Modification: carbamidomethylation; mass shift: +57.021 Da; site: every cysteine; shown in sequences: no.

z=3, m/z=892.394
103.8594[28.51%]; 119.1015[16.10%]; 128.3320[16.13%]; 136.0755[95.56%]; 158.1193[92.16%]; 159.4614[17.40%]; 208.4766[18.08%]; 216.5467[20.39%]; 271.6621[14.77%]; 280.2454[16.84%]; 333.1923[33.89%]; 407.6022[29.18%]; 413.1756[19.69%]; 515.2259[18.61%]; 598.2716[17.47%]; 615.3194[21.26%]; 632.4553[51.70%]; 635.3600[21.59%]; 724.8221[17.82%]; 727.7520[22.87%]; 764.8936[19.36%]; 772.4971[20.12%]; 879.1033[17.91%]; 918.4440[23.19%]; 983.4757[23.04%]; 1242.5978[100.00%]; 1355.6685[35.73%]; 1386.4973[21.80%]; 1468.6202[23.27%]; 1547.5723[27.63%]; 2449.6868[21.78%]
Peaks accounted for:
m/z 136.0755: Y immonium
m/z 333.1923: y2
m/z 1547.5723: b13
m/z 918.4440: y8
m/z 615.3194: y5
Match: KMTEEFDEDSGDYPLTMAGPQWK
Confidence: 0.60
Not ruled out: n/a

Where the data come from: Sample organism: Homo sapiens. Proteolytic enzyme: trypsin. Instrument used: Q Exactive. Processing: isotope clusters collapsed and converted to charge 1; other peaks left as measured.